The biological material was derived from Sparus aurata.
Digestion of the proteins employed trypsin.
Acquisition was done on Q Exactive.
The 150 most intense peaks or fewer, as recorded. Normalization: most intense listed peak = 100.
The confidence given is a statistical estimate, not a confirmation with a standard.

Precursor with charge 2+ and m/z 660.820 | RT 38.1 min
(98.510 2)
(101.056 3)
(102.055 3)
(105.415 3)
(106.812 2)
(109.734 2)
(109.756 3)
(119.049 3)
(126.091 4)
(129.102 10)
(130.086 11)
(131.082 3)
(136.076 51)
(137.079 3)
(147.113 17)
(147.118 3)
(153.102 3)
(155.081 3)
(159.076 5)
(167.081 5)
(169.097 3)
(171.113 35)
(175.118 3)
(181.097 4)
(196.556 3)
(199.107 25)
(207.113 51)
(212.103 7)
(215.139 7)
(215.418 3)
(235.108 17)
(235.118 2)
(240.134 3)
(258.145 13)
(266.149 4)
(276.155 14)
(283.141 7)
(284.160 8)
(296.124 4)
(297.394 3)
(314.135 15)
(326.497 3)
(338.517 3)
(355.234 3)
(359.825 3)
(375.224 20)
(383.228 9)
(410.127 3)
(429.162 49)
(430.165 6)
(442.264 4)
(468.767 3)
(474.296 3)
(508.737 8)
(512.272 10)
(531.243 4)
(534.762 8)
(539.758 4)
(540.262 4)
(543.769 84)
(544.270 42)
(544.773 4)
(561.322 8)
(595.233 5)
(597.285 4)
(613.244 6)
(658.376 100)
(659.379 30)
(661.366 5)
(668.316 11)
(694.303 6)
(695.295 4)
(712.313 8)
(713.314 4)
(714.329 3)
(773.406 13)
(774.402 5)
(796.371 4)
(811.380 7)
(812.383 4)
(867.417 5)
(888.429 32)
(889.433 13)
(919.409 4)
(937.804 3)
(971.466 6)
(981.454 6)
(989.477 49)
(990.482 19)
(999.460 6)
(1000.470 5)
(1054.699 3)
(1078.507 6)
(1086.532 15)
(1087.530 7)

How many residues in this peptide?
Its length is 12 residues.

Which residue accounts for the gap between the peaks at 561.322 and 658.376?
A gap of 97.054 fits proline (P), residue mass 97.053.

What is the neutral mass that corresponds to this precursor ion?
1319.625 Da, where the mass equals 2 times (m/z − 1.00728).

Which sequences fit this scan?
YAPTDDPSVVEK (almost certain)

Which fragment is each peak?
- imm(E), 102.055
- y1-H2O, 129.102
- y1-NH3, 130.086
- imm(Y), 136.076
- imm(Y) 13C, 137.079
- y1, 147.113
- int. AP, 169.097
- int. PT-CO, 171.113
- int. PT-H2O, 181.097
- int. PT, 199.107
- a2, 207.113
- b2, 235.108
- y2-H2O, 258.145
- int. PSV-H2O, 266.149
- y2, 276.155
- int. PSV, 284.160
- int. PTD-H2O, 296.124
- int. PTD, 314.135
- y3, 375.224
- int. PSVV, 383.228
- int. PTDD, 429.162
- int. PTDD 13C, 430.165
- y4, 474.296
- int. PSVVE, 512.272
- y10-H2O++, 534.762
- y10++, 543.769
- y10++ 13C, 544.270
- y10++ 13C2, 544.773
- y5, 561.322
- int. PTDDPS, 613.244
- y6, 658.376
- y6 13C, 659.379
- y7, 773.406
- y7 13C, 774.402
- y8, 888.429
- y8 13C, 889.433
- y9-H2O, 971.466
- y9, 989.477
- y9 13C, 990.482
- y10, 1086.532
- y10 13C, 1087.530

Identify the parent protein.
Glutathione peroxidase (K9US36), residues 153 to 164.

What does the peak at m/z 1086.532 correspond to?
mz=1086.532; ion=y10; description=the last 10 residues (PTDDPSVVEK), charge 1+

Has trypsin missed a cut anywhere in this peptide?
No, none.